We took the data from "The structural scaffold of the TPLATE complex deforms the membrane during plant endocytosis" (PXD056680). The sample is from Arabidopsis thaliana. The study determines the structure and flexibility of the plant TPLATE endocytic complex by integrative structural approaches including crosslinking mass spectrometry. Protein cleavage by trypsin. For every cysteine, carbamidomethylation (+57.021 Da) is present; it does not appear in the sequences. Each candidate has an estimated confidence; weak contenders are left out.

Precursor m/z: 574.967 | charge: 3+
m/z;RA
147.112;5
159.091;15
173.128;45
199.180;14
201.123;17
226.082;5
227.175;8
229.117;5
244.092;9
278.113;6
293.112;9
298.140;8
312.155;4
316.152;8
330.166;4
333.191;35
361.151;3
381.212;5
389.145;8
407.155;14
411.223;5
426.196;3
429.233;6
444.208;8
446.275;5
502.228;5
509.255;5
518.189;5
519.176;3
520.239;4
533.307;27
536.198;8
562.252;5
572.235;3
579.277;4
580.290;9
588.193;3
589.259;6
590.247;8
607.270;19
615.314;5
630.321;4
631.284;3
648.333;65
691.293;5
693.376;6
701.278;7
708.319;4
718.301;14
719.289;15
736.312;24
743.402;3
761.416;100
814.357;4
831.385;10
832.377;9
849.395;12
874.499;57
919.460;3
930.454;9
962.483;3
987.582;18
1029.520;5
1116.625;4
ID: SIENYEILLDSLWK (highly likely)
Mods: none | Molecular formula: C80H123N17O25 | Calculated monoisotopic mass: 1721.8876 Da | Intensity explained: 88% | Neutral mass: 1721.879 Da
Peak identities:
m/z 147.112: y1 +K
m/z 333.191: y2 +W
m/z 446.275: y3 +L
m/z 533.307: y4 +S
m/z 648.333: y5 +D
m/z 761.416: y6 +L
m/z 381.212: y6(2+)
m/z 874.499: y7 +L
m/z 987.582: y8 +I
m/z 1116.625: y9 +E
m/z 201.123: b2 +SI
m/z 330.166: b3 +E
m/z 444.208: b4 +N
m/z 607.270: b5 +Y
m/z 736.312: b6 +E
m/z 849.395: b7 +I
m/z 962.483: b8 +L
m/z 630.321: y5-H2O
m/z 743.402: y6-H2O
m/z 312.155: b3-H2O
m/z 426.196: b4-H2O
m/z 589.259: b5-H2O
m/z 590.247: b5-NH3
m/z 718.301: b6-H2O
m/z 719.289: b6-NH3
m/z 831.385: b7-H2O
m/z 832.377: b7-NH3
m/z 173.128: a2
m/z 579.277: a5
m/z 708.319: a6
m/z 199.180: IL-CO internal
m/z 226.082: EN-H2O internal
m/z 227.175: IL internal
m/z 229.117: LD internal
m/z 244.092: EN internal
m/z 278.113: NY internal
m/z 293.112: YE internal
m/z 298.140: LDS-H2O internal
m/z 316.152: LDS internal
m/z 389.145: ENY-H2O internal
m/z 407.155: ENY internal
m/z 429.233: LLDS internal
m/z 502.228: DSLW internal
m/z 520.239: IENY internal
m/z 536.198: ENYE internal
m/z 159.091: immonium W